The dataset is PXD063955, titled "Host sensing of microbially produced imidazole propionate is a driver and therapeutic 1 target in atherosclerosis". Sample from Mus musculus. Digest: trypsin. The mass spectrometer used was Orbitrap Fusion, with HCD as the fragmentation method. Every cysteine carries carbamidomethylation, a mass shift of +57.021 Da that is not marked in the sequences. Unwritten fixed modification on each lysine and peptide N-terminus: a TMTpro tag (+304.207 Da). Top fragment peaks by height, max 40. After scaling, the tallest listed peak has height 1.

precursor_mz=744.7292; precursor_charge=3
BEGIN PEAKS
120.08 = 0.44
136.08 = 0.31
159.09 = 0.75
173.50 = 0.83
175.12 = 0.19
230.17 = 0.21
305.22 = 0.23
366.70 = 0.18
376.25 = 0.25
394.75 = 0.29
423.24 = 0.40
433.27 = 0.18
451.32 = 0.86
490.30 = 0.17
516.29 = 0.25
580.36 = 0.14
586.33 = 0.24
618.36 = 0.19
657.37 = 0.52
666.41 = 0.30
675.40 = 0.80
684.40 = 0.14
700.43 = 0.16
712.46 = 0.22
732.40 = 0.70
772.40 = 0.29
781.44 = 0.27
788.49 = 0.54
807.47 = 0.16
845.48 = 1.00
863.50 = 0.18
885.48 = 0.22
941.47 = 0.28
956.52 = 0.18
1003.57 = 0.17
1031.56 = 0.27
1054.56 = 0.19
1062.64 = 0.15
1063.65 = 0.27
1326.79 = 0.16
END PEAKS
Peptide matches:
  QGQNLWFLCDSQK 99%
Molecular formula: C87[13C]14H156N22[15N]4O28S
Monoisotopic mass: 2231.1654 Da
Error: +0.2 ppm
Explained intensity: 45%
Bond coverage: 11 of 12
Source protein: Tyrosine-protein kinase BAZ1B (Baz1b, Q9Z277)
Observed mass: 2231.166 Da
Order not shown by the fragments: S11-Q12
Ions assigned: Imm-F = 120.08, Imm-W = 159.09, intact tag = 305.22, b(1) = 433.27, y(1) = 451.32, b(2) = 490.30, b(3) = 618.36, y(3) = 666.41, b(4) = 732.40, y(4) = 781.44, b(5) = 845.48, y(5) = 941.47, a(6) = 1003.57, b(6) = 1031.56, y(6) = 1054.56